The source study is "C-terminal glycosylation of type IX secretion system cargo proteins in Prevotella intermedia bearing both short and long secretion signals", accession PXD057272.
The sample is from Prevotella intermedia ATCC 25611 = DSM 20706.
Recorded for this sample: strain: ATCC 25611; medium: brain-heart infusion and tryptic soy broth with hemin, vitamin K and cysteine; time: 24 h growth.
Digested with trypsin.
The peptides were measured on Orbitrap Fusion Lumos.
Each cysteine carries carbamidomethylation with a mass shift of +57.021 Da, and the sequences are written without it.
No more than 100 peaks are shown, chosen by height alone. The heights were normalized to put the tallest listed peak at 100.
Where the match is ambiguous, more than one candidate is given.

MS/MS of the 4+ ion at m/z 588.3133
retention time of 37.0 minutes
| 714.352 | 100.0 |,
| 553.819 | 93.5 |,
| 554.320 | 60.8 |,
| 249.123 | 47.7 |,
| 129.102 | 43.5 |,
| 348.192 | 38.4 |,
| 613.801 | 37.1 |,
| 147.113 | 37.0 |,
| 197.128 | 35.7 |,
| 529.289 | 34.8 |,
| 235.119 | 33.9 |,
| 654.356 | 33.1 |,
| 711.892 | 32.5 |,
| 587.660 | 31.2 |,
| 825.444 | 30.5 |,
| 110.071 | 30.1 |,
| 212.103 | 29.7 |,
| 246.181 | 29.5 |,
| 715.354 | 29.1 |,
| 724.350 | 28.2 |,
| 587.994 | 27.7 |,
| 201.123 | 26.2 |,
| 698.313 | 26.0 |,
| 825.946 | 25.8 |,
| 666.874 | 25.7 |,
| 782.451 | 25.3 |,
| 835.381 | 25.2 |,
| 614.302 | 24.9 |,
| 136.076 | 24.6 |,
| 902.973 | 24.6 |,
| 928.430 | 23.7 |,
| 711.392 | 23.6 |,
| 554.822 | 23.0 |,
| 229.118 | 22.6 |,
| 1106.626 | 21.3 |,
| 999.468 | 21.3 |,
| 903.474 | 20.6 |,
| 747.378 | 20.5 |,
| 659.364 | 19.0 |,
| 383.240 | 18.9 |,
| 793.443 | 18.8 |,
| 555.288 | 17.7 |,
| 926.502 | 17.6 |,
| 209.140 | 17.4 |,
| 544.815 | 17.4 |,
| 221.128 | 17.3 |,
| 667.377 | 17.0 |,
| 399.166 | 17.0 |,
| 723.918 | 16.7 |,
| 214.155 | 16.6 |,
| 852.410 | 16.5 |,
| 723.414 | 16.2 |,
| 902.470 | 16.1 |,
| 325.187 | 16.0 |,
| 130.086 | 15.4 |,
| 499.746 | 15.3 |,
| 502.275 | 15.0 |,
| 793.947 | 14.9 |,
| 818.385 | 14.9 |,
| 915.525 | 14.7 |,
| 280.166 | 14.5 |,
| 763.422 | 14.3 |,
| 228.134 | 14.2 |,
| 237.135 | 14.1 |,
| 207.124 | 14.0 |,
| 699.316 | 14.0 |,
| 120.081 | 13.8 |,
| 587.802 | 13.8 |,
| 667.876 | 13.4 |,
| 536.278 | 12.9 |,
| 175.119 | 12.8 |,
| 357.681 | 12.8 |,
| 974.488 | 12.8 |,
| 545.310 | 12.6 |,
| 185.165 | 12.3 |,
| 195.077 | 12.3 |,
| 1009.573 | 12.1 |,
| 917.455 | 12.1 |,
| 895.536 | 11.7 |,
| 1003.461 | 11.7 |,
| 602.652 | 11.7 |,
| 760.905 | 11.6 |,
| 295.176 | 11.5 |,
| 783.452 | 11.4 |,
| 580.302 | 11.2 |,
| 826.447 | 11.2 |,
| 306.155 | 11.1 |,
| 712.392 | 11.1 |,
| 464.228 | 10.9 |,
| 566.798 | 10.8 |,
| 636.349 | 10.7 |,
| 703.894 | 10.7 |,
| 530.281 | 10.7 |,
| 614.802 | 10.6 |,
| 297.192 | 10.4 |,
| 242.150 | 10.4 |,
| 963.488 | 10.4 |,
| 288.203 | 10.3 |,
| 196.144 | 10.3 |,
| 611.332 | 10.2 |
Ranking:
1. QLAPHPWDALDPNLKVGDHVK (high, 99%)
Mods: none
Calculated mass: 2349.2230 Da
Error: +0.5 ppm
Intensity explained: 44%
Bonds covered: 13 of 20
Residues the ladder does not order: Q1-L2, A3-H5, P6-W7, D8-L10, G17-D18
Explained peaks: imm H = 110.071; y1-H2O = 129.102; y1-NH3 = 130.086; y1 = 147.113; a2 = 214.155; b2 = 242.150; y2 = 246.181; b3-H2O = 295.176; APH internal = 306.155; PNL internal = 325.187; y3 = 383.240; PWD internal = 399.166; b8-H2O++ = 464.228; b9-H2O++ = 499.746; b5-H2O = 529.289; y10-H2O++ = 544.815; y10-NH3++ = 545.310; y10++ = 553.819; y10++ M+1 = 554.320; y10++ M+2 = 554.822; y5 = 555.288; y11++ = 611.332; b11-H2O++ = 613.801; b11-H2O++ M+1 = 614.302; b11-H2O++ M+2 = 614.802; y6-H2O = 636.349; y6 = 654.356; y12-NH3++ = 659.364; PWDALD internal = 698.313; PWDALD internal M+1 = 699.316; y14++ = 760.905; y7 = 782.451; y7 M+1 = 783.452; y8 = 895.536; y16++ = 902.470; y16++ M+1 = 902.973; y16++ M+2 = 903.474; b8-NH3 = 928.430; b9-NH3 = 999.468; y9 = 1009.573; y10 = 1106.626
Looks chimeric with: TFVIPDNVGGR (2+), giving y1 = 175.119; b2 = 249.123; b3 = 348.192; y5 = 502.275; y7 = 714.352; y9 = 926.502